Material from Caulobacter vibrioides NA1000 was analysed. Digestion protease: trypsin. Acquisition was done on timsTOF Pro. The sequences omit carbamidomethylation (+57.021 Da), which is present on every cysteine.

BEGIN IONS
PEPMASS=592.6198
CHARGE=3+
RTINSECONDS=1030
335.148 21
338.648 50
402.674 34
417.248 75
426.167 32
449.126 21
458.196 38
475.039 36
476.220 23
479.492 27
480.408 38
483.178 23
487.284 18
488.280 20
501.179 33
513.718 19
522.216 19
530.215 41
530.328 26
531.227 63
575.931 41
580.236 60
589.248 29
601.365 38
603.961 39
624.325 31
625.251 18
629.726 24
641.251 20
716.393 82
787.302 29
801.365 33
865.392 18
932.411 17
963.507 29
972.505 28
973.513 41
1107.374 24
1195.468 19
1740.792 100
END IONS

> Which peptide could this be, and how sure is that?
QDHHSAQQQDAIIER
ID confidence: secure

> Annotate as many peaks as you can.
338.648 b6^2 | 402.674 b7^2 | 417.248 y3 | 458.196 b8-NH3^2 | 501.179 b4-NH3 | 522.216 b9-NH3^2 | 530.328 y4 | 601.365 y5 | 716.393 y6 | 787.302 b7-NH3 | 801.365 b14^2 | 932.411 b8 | 972.505 y8

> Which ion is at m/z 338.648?
The ion at m/z 338.648 is b6^2, corresponding to the first 6 residues (QDHHSA), charge 2+.

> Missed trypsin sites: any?
None were missed.

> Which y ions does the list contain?
y3, y4, y5, y6 and y8.